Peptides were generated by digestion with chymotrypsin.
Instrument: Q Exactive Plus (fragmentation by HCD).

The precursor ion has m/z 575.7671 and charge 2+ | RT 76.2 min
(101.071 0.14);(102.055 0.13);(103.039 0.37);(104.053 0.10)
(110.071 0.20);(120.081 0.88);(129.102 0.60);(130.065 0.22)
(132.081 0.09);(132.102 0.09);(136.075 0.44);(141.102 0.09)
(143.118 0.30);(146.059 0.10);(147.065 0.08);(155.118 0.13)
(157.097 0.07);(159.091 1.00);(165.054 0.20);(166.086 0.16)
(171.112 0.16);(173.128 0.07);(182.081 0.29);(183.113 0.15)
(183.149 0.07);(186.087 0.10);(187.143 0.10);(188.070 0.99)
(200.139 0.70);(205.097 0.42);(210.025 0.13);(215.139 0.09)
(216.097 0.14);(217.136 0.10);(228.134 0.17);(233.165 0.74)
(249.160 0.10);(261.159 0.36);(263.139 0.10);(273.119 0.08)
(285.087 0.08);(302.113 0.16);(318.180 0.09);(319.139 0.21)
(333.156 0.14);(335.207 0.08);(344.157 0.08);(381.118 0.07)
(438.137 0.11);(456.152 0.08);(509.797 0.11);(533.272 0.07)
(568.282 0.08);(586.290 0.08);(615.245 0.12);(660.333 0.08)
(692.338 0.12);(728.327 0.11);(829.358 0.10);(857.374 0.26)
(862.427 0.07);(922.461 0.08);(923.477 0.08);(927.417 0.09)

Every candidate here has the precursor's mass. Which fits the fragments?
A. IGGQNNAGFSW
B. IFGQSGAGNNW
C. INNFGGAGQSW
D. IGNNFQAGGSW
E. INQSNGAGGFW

The answer is B.

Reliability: very high
Fragment matches: 159.091 Imm-W | 120.081 Imm-F | 233.165 a2 | 205.097 y1 | 261.159 b2 | 319.139 y2 | 302.113 y2-NH3 | 333.156 int(FGQ) | 101.071 Imm-Q | 216.097 int(SGA) | 186.087 int(GAG) | 318.180 b3 | 273.119 int(GQS) | 344.157 int(QSGA) | 533.272 b5